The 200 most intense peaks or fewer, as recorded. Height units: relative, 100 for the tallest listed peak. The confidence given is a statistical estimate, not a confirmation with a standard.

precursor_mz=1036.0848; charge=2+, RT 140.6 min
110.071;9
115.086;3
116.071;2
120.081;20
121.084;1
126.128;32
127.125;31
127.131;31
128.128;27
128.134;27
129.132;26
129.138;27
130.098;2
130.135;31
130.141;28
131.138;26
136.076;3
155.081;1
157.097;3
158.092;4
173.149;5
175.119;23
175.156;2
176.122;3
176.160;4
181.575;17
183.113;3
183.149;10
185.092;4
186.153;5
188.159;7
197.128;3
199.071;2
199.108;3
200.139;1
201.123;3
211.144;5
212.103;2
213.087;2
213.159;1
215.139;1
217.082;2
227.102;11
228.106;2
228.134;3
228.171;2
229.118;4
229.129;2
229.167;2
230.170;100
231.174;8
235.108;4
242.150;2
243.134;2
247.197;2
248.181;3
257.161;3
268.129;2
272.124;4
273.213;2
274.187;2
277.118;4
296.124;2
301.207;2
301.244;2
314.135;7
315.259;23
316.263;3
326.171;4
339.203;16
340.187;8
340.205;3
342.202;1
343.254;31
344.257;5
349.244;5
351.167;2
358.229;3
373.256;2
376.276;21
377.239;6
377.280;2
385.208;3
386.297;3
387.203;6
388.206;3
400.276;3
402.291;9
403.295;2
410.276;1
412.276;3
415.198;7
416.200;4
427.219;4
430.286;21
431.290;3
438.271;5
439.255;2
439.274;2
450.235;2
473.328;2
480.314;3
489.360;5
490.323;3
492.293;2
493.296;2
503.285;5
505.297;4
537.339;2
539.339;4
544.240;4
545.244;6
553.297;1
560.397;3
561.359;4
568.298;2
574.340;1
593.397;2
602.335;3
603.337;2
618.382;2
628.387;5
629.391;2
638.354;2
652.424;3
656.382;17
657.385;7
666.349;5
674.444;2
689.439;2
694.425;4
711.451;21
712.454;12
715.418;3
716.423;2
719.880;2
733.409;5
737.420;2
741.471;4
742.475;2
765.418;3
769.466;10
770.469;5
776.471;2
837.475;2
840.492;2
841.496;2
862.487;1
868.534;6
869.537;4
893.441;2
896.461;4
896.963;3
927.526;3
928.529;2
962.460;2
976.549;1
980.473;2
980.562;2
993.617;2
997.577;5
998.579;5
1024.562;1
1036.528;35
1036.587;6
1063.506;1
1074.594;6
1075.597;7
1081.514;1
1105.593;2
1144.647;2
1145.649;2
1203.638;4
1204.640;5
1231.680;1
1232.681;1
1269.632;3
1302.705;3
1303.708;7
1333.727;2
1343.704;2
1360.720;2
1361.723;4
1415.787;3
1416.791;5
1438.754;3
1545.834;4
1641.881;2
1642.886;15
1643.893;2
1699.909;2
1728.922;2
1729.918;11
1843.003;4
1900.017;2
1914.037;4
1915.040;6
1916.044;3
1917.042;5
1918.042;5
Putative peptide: (tmt)-LSPEIVEFSEPLQVVR (99%)
Modified residues: a TMT 6/10/11-plex tag on the N-terminus | Formula: C92[13C]4H156N21[15N]O28 | Organism: Mus musculus | Measured neutral mass: 2070.155 Da | Residues whose order the peaks leave open: P3-E4, P11-Q13
What each peak is: F immonium 120.081; F immonium iso1 121.084; reporter 126.128; reporter 127.125; reporter 127.131; reporter 128.128; reporter 128.134; reporter 129.132; reporter 129.138; reporter 130.135; reporter 130.141; reporter 131.138; y1-NH3 158.092; y1 175.119; y1 iso1 176.122; whole tag 230.170; whole tag iso1 231.174; y2-NH3 257.161; y2 274.187; internal-SPE-H2O 296.124; internal-SPE 314.135; a1 315.259; a1 iso1 316.263; internal-PLQ 339.203; internal-PEI 340.187; internal-PLQ iso1 340.205; internal-EIV 342.202; b1 343.254; b1 iso1 344.257; y3 373.256; a2 402.291; a2 iso1 403.295; b2-H2O 412.276; internal-SPEI 427.219; b2 430.286; b2 iso1 431.290; internal-PLQV 438.271; internal-PEIV 439.255; internal-PLQV iso1 439.274; internal-PLQVV 537.339; internal-PEIVE 568.298; a4 628.387; a4 iso1 629.391; b4 656.382; b4 iso1 657.385; y6-NH3 694.425; y6 711.451; y6 iso1 712.454; a5 741.471; a5 iso1 742.475; b5 769.466; b5 iso1 770.469; y7 840.492; y7 iso1 841.496; b6 868.534; b6 iso1 869.537; y8 927.526; y8 iso1 928.529; b7 997.577; b7 iso1 998.579; y9 1074.594; y9 iso1 1075.597; b8 1144.647; b8 iso1 1145.649; y10 1203.638; y10 iso1 1204.640; b9 1231.680; b9 iso1 1232.681; y11 1302.705; b10 1360.720; b10 iso1 1361.723; y12 1415.787; y14 1641.881; y15 1728.922

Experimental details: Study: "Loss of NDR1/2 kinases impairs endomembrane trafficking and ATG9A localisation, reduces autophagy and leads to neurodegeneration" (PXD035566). The sample is from Mus musculus. Conditions of this sample: strain: C57BL/6J background; material: hippocampus; time: postnatal day 20; extract: total proteome (phospho-enrichment flow-through), high-pH reversed-phase fraction; tmt mix: 5 control and 5 Ndr1/2 double knockout hippocampi; fraction: high-pH fraction 4. Proteins were cut into peptides with trypsin. Fragmentation: HCD; instrument: Orbitrap Eclipse.